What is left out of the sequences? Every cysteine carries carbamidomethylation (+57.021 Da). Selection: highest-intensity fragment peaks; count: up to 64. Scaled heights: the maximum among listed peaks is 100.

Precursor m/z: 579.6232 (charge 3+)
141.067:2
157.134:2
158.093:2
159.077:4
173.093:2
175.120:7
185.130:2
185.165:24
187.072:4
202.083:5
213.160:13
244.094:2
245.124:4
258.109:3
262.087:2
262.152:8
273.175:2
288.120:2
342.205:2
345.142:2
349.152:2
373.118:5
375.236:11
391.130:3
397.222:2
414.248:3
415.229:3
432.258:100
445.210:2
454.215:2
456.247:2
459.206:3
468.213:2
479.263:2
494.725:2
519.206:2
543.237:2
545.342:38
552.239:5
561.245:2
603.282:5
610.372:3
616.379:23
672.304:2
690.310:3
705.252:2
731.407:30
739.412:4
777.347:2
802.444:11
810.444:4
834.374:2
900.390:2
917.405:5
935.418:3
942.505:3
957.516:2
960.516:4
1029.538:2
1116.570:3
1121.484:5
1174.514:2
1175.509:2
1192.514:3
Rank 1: LVENM(+15.99)SSGTADALGLSR (confidence 99%)
PTMs: oxidation on M5 | Mass error: +3.9 ppm | Bonds covered: 15 of 16 | Species: Homo sapiens | Residues whose order the peaks leave open: L1-V2
Peaks accounted for:
141.067:2 [internal GT-H2O]
157.134:2 [internal AL-CO]
158.093:2 [y1-NH3+]
159.077:4 [internal GT]
173.093:2 [internal TA]
175.120:7 [y1+]
185.130:2 [internal AL]
185.165:24 [a2+]
187.072:4 [internal AD]
202.083:5 [none]
213.160:13 [b2+]
244.094:2 [internal EN]
245.124:4 [y2-NH3+]
258.109:3 [internal ADA]
262.087:2 [internal NM(+15.99)]
262.152:8 [y2+]
273.175:2 [y5++]
288.120:2 [internal TAD]
342.205:2 [b3+]
345.142:2 [internal GTAD]
349.152:2 [none]
373.118:5 [internal ENM(+15.99)-H2O]
375.236:11 [y3+]
391.130:3 [internal ENM(+15.99)]
397.222:2 [none]
414.248:3 [y4-H2O+]
415.229:3 [y4-NH3+]
432.258:100 [y4+]
445.210:2 [none]
454.215:2 [none]
456.247:2 [b4+]
459.206:3 [none]
468.213:2 [none]
479.263:2 [none]
494.725:2 [none]
519.206:2 [none]
543.237:2 [none]
545.342:38 [y5+]
552.239:5 [none]
561.245:2 [none]
603.282:5 [b5+]
610.372:3 [none]
616.379:23 [y6+]
672.304:2 [b6-H2O+]
690.310:3 [b6+]
705.252:2 [none]
731.407:30 [y7+]
739.412:4 [none]
777.347:2 [b7+]
802.444:11 [y8+]
810.444:4 [none]
834.374:2 [b8+]
900.390:2 [none]
917.405:5 [b9-H2O+]
935.418:3 [b9+]
942.505:3 [y10-H2O+]
957.516:2 [none]
960.516:4 [y10+]
1029.538:2 [y11-H2O+]
1116.570:3 [y12-H2O+]
1121.484:5 [b11+]
1174.514:2 [b12-H2O+]
1175.509:2 [b12-H2O+ 13C]
1192.514:3 [b12+]

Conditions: The sample originates from Homo sapiens. Digested with trypsin. Fragmentation was carried out by HCD.